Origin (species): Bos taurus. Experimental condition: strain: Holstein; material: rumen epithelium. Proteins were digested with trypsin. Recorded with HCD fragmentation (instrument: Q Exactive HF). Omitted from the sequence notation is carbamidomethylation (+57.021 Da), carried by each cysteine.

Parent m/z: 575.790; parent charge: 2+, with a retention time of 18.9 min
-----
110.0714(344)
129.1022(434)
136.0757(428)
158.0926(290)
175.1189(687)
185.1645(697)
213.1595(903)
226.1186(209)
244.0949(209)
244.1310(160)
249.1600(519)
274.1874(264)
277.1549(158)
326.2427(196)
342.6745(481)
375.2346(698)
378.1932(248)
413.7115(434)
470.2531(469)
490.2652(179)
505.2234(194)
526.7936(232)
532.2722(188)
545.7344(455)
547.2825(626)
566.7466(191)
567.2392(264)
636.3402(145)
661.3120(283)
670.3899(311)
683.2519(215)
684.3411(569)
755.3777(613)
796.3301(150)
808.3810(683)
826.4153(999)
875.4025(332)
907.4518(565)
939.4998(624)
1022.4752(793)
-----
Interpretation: KDVFEEEVR
Certainty: high
Other contenders: none
Modifications: none
Chemical formula: C50H79N13O18
Monoisotopic mass: 1149.5666 Da
Explained intensity: 26%
Backbone bonds with an ion: 7 of 8
Taxon: Bos taurus
Residues whose order the peaks leave open: none
Peak assignments: y1-NH3 (158.0926); y1 (175.1189); b2-H2O (226.1186); b2 (244.1310); y2 (274.1874); b4 (490.2652); y4 (532.2722); y5 (661.3120); y6 (808.3810); y7 (907.4518); y8 (1022.4752)